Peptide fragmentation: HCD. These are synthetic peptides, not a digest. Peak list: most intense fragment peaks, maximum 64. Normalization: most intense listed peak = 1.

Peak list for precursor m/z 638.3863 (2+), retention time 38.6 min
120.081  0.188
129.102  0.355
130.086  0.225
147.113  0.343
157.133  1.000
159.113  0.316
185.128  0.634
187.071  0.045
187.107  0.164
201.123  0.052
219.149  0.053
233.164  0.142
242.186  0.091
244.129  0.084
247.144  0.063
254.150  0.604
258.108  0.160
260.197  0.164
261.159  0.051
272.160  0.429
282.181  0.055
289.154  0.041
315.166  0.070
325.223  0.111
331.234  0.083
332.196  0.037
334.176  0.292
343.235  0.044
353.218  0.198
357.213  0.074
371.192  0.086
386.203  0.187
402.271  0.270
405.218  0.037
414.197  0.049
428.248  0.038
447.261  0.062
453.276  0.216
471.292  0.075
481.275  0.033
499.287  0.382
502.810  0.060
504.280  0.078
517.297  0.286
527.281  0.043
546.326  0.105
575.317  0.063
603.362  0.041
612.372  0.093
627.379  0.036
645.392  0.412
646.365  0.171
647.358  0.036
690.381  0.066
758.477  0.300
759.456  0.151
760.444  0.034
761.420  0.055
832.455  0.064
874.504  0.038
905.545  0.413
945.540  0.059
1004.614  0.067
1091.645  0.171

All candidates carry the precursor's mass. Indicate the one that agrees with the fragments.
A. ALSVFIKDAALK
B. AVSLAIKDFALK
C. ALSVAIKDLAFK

A
b and y ions matched in the spectrum: 17 for A, 6 for B and 9 for C.

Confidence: 99%
Matched peaks: 147.113 = y1 | 260.197 = y2 | 331.234 = y3 | 402.271 = y4 | 517.297 = y5 | 645.392 = y6 | 758.477 = y7 | 905.545 = y8 | 453.276 = y8++ | 1004.614 = y9 | 502.810 = y9++ | 1091.645 = y10 | 546.326 = y10++ | 185.128 = b2 | 272.160 = b3 | 874.504 = b8 | 945.540 = b9 | 129.102 = y1-H2O | 130.086 = y1-NH3 | 242.186 = y2-H2O | 499.287 = y5-H2O | 627.379 = y6-H2O | 254.150 = b3-H2O | 353.218 = b4-H2O | 157.133 = a2 | 159.113 = int SV-CO | 187.071 = int DA | 187.107 = int SV | 201.123 = int LS | 219.149 = int VF-CO | 233.164 = int FI-CO | 244.129 = int KD | 247.144 = int VF | 258.108 = int DAA | 261.159 = int FI | 315.166 = int KDA | 334.176 = int SVF | 357.213 = int IKD | 371.192 = int DAAL | 386.203 = int KDAA | 428.248 = int IKDA | 447.261 = int LSVF | 504.280 = int FIKD | 120.081 = immonium F